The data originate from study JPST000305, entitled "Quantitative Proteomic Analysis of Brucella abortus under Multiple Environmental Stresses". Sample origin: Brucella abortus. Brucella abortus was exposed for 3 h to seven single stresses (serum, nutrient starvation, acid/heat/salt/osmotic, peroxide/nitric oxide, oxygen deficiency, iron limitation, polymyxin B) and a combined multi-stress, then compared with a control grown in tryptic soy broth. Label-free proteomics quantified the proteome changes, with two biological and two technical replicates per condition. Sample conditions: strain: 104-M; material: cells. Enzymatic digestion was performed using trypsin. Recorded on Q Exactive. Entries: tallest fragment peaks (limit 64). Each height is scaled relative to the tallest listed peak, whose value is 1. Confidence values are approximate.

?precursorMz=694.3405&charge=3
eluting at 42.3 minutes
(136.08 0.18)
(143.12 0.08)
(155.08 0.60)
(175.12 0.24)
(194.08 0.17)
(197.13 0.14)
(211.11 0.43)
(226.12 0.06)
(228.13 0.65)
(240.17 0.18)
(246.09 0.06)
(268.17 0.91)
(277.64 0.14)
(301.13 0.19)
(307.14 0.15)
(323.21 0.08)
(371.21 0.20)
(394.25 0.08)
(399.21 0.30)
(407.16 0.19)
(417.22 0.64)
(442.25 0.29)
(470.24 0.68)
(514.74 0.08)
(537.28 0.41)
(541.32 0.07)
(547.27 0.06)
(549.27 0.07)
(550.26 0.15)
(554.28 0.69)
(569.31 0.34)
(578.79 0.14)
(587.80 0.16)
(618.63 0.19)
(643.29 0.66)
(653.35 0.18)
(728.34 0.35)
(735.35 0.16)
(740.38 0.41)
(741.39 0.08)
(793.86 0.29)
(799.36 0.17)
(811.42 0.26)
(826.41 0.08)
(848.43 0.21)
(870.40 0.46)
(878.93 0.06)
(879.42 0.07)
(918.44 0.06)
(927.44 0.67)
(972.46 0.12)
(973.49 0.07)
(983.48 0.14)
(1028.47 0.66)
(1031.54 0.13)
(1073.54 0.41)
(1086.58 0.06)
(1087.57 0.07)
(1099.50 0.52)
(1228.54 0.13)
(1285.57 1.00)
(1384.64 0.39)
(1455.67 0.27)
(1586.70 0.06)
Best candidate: VQPGLMAVGEAGC[Carbamidomethyl]ASVHGANR [0.99]
PTMs: carbamidomethylation on C13
Precursor error: +2.6 ppm
Cleavages seen: 14 of 20
Taxon: Brucella abortus
Precursor neutral mass: 2080.000 Da
Order not fixed by the main ion series: V1-Q2, P3-L5, G12-C13, G18-N20
Peak annotations: 155.08 internal-PG | 175.12 y1 | 211.11 b2-NH3 | 226.12 internal-QP | 228.13 b2 | 268.17 internal-PGL | 277.64 y5²⁺ | 399.21 y4-H2O | 417.22 y4 | 470.24 internal-PGLMA | 514.74 y10²⁺ | 550.26 y11²⁺ | 554.28 y5 | 569.31 internal-PGLMAV | 618.63 y19³⁺ | 643.29 y13²⁺ | 653.35 y6 | 728.34 y15²⁺ | 740.38 y7 | 793.86 y16²⁺ | 811.42 y8 | 870.40 y18-NH3²⁺ | 918.44 y19-H2O²⁺ | 927.44 y19²⁺ | 1028.47 y10 | 1099.50 y11 | 1228.54 y12 | 1285.57 y13 | 1384.64 y14 | 1455.67 y15 | 1586.70 y16
Further peaks fit a co-eluting peptide: YDQIASYEIC[Carbamidomethyl]K, 2+, precursor 695.32. Ions: 307.14 y2 | 407.16 b3 | 549.27 y4 | 799.36 y6 | 983.48 y8